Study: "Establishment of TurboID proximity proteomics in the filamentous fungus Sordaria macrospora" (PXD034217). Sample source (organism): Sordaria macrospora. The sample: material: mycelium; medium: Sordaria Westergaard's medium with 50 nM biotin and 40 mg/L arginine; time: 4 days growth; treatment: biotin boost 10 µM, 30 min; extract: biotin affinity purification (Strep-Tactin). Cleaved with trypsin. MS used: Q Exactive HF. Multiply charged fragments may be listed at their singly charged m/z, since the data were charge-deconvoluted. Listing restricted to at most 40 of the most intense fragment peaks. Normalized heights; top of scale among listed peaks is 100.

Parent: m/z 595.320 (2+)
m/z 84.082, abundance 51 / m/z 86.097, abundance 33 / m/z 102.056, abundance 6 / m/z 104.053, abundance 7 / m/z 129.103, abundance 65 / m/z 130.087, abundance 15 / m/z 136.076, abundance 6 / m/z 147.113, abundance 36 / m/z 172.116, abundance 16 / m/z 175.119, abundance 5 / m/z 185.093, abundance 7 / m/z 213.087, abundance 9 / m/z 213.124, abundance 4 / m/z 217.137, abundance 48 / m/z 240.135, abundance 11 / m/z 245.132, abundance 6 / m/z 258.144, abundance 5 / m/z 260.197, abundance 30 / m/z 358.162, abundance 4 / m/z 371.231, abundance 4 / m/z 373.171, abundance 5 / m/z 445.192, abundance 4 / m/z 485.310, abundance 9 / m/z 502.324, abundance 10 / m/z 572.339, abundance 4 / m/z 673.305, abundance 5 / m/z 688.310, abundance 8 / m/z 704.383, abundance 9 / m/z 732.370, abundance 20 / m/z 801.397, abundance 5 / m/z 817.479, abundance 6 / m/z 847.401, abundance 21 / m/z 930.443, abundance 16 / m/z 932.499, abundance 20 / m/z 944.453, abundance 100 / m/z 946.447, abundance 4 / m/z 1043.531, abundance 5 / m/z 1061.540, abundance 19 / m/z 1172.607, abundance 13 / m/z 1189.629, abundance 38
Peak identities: 147.11 y1 +K, 260.20 y2 +I, 502.32 y4 +LE, 704.38 y6 +SD, 817.48 y7 +L, 932.50 y8 +D, 1061.54 y9 +E, 258.14 b2 +KE, 373.17 b3 +D, 688.31 b6 +LSD, 801.40 b7 +L, 930.44 b8 +E, 1043.53 b9 +I, 129.10 y1-H2O, 130.09 y1-NH3, 371.23 y3-H2O, 240.14 b2-H2O, 1189.63 prec, 358.16 EDL internal, 445.19 EDLS internal, 84.08 imm K-NH3, 86.10 imm L/I, 102.06 imm E
Assignment: KEDLSDLEIK
Estimated confidence: 0.99
Competing matches: none
Modified residues: none; Chemical formula: C51H88N12O20; Calculated mass: 1188.6238 Da; Explained intensity: 59%; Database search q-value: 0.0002; Protein's organism: Sordaria macrospora; Neutral mass: 1188.625 Da; Order not shown by the fragments: S5-D6